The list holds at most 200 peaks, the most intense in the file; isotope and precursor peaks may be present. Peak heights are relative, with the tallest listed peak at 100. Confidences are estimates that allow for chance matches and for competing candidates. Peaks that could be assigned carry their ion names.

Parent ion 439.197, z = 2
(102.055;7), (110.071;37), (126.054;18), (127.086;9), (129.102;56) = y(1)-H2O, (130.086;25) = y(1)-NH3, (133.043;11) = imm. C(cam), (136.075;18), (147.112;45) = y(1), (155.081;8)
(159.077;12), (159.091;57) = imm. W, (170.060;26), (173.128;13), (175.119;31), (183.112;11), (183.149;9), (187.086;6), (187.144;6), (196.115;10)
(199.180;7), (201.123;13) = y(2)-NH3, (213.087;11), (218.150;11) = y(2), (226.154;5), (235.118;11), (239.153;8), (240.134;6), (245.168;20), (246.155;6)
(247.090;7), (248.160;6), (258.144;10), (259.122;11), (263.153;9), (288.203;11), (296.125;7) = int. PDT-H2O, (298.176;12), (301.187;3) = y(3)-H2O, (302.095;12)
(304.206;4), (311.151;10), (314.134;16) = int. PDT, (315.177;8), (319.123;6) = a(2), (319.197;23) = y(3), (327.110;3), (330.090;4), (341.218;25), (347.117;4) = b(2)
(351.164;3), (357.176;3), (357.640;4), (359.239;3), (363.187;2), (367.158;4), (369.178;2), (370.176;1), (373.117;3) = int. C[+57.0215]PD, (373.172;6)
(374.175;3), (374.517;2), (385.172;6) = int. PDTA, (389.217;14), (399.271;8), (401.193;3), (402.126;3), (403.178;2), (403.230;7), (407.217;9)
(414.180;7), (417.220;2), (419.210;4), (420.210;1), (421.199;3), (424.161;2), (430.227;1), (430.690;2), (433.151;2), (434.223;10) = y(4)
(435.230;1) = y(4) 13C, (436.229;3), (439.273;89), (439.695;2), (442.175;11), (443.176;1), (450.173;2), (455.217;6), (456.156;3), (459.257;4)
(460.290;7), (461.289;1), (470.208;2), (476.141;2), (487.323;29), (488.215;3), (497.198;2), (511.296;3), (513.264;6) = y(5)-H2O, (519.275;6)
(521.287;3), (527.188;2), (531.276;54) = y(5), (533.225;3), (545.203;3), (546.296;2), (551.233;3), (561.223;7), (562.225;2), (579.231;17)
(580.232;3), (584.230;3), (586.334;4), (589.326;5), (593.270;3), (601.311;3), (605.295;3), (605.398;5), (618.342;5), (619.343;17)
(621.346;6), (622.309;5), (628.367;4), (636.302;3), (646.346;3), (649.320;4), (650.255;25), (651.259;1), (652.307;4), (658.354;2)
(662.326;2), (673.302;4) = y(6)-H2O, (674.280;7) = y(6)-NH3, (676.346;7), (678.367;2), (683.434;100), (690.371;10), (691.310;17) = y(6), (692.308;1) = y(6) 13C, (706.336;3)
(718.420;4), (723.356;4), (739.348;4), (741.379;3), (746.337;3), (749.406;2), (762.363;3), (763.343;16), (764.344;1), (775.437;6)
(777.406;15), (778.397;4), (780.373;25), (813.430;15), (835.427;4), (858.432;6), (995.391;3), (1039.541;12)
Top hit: WC[+57.0215]PDTAK [99%]
PTMs: carbamidomethylation on C2; Molecular formula: C38H56N10O12S; Calculated mass: 876.3800 Da; Intensity explained: 26%; Peptide ends: one end was not made by the enzyme

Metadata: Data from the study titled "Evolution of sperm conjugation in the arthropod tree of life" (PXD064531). Conditions of this sample: organism: Cuerna striata; material: spermatostyles (pooled from several males); extract: SDS-PAGE gel slice, in-gel tryptic digest; fraction: gel slice 4. Protease: trypsin. Run on Orbitrap Fusion Lumos.